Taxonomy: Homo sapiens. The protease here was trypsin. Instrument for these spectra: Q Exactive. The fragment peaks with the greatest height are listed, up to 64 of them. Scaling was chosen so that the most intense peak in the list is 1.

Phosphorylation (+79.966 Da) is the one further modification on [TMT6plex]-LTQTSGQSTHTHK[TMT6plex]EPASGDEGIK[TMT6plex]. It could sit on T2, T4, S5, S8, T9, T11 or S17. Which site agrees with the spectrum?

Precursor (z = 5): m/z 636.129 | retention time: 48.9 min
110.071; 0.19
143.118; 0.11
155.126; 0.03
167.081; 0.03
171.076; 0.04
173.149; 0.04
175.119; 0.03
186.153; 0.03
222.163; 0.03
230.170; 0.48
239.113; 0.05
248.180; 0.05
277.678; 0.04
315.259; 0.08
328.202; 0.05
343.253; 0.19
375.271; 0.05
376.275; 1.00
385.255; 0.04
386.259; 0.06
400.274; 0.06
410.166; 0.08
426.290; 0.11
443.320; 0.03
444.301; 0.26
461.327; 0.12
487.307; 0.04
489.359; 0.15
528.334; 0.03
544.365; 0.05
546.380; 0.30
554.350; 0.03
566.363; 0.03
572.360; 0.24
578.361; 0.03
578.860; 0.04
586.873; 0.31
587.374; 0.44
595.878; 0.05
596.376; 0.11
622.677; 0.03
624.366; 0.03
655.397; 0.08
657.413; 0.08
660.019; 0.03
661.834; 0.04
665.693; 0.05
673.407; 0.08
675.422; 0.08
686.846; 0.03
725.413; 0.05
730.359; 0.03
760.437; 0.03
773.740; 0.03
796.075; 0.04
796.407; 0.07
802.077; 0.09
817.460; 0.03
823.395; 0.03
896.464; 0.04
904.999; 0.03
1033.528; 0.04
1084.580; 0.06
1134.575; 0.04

With the modification on S17 there is a fit to b13+++ at 622.677 and b14+++ at 665.693; with it on T11 there is not. Agreement with b13+++ at 622.677 and b14+++ at 665.693 is found for S17 but not for T9. The observation of b13+++ at 622.677 and b14+++ at 665.693 is consistent with S17 and inconsistent with S8. It sits on S17: [TMT6plex]-LTQTSGQSTHTHK[TMT6plex]EPAS[Phospho]GDEGIK[TMT6plex].

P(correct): 90%
Other possibilities: [TMT6plex]-LTQTSGQSTHT[Phospho]HK[TMT6plex]EPASGDEGIK[TMT6plex] (confidence 5%)
Peak annotations, assuming the first: 376.275 = y1, 489.359 = y2, 546.380 = y3, 675.422 = y4, 343.253 = b1, 444.301 = b2, 572.360 = b3, 673.407 = b4, 760.437 = b5, 817.460 = b6, 622.677 = b13+++, 665.693 = b14+++, 657.413 = y4-H2O, 1084.580 = y9-H3PO4, 904.999 = y13-H3PO4++, 426.290 = b2-H2O, 554.350 = b3-H2O, 655.397 = b4-H2O, 315.259 = a1, 544.365 = a3, 239.113 = TH internal, 487.307 = K[TMT6plex]E internal, 624.366 = HK[TMT6plex]E internal, 725.413 = THK[TMT6plex]E internal, 110.071 = H immonium, 230.170 = cleaved tag